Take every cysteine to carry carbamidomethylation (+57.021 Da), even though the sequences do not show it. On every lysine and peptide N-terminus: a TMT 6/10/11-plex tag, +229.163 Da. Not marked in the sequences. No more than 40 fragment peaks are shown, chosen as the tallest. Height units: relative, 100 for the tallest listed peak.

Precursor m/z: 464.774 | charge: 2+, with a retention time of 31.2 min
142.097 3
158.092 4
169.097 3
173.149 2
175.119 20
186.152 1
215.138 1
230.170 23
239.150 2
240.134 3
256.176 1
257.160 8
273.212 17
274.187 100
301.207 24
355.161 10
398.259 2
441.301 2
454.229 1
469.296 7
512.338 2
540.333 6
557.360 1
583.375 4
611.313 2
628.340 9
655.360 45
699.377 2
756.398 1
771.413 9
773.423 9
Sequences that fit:
1) APEGVAR | less likely, 15%
2) APDAAVR | less likely, 15%
3) PADAAVR | less likely, 10%
Ion assignments for the leading candidate: 158.092 y(1)-NH3, 175.119 y(1), 230.170 intact tag, 273.212 a(1), 301.207 b(1), 398.259 b(2), 454.229 int. PEGVA, 611.313 y(6)-NH3, 628.340 y(6)

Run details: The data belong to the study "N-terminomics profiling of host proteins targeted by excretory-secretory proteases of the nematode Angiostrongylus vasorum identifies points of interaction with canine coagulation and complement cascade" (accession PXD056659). Species in the dataset: Canis lupus familiaris and Angiostrongylus vasorum. Experimental condition: material: plasma (citrate); health: healthy; tmt channels: Angiostrongylus vasorum ESP-treated and PBS control, 5 dogs each; extract: post-polymer N-terminal peptides (TAILS). The peptides result from digestion with trypsin. Spectra were acquired by HCD fragmentation; the instrument was Orbitrap Fusion Lumos.